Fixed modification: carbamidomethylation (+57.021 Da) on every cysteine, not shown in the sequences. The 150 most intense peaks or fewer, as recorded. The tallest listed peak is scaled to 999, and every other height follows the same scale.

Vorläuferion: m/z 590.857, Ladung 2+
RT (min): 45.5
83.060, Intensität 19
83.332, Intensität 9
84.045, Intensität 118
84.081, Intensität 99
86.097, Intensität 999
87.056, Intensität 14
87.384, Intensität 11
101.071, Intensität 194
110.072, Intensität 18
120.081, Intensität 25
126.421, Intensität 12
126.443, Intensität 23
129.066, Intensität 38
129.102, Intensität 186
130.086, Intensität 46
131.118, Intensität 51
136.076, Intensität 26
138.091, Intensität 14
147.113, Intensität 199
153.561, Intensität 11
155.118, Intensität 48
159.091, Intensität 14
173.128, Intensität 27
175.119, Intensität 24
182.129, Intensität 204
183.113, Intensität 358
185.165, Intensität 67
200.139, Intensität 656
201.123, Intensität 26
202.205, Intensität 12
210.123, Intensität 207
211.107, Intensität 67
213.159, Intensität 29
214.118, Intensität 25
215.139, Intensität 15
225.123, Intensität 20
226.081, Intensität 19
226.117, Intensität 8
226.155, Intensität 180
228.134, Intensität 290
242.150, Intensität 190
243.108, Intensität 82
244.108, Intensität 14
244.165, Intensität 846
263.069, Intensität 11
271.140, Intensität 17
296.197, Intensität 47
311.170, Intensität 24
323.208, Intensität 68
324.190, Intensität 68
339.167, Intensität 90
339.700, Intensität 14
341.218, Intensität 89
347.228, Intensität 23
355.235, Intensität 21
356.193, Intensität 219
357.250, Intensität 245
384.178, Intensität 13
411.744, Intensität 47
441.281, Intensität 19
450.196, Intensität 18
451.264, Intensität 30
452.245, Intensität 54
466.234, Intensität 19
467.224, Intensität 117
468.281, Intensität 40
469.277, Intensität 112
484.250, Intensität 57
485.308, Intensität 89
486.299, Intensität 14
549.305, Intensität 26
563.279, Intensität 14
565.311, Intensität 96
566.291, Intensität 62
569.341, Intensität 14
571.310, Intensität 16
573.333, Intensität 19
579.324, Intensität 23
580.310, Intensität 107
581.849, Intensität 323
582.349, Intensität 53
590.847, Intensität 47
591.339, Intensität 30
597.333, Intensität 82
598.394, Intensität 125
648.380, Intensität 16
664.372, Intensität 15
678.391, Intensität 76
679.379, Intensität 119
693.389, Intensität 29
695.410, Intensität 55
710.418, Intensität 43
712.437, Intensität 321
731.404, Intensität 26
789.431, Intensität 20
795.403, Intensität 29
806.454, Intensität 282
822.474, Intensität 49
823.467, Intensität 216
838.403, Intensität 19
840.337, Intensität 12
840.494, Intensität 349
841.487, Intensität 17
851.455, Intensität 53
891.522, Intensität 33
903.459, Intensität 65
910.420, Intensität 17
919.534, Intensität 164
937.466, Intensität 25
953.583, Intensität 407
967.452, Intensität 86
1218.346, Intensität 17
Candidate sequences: {"QVIQNLQLPK": 0.99}
PTMs: none | Molecular formula: C53H93N15O15 | Calculated mass: 1179.6976 Da | Matched intensity: 76% | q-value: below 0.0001 | Source protein: ATP-dependent DNA helicase II subunit 1 (ku70, Q0W024) | Position in protein: 482-491 | Residues whose order the peaks leave open: Q1-V2
Interpreted peaks:
m/z 86.097: immonium L/I
m/z 244.165: y2
m/z 200.139: a2
m/z 953.583: y8
m/z 840.494: y7
m/z 581.849: prec-H2O 2+
m/z 712.437: y6
m/z 228.134: b2
m/z 806.454: b7-H2O
m/z 357.250: y3
m/z 356.193: IQN internal
m/z 823.467: y7-NH3
m/z 210.123: b2-H2O
m/z 147.113: y1
m/z 101.071: a1
m/z 242.150: IQ internal
m/z 129.102: y1-H2O
m/z 226.155: y2-H2O
m/z 919.534: b8-H2O
m/z 598.394: y5
m/z 679.379: b6-NH3
m/z 84.045: immonium Q-NH3
m/z 469.277: b4
m/z 84.081: immonium K-NH3
m/z 565.311: b5-H2O
m/z 341.218: b3
m/z 485.308: y4
m/z 243.108: QN internal
m/z 678.391: b6-H2O
m/z 323.208: b3-H2O
m/z 324.190: b3-NH3
m/z 185.165: VI-CO internal
m/z 211.107: b2-NH3
m/z 566.291: b5-NH3
m/z 484.250: QNLQ internal
m/z 695.410: y6-NH3
m/z 582.349: prec-H2O 2+ isotope
m/z 130.086: y1-NH3
m/z 468.281: y4-NH3
m/z 451.264: b4-H2O
m/z 213.159: VI internal
m/z 355.235: LQL internal
m/z 441.281: a4
m/z 87.056: immonium N

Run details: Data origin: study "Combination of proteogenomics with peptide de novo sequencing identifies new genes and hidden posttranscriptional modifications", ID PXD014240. Derived from Sordaria macrospora. Conditions of this sample: strain: R19027 (wild type); genotype: wild type; genome: PRJNA391581; material: mycelium; time: 7 days; medium: BMM liquid medium; method: trypsin digestion, pH 8. The protease used was trypsin.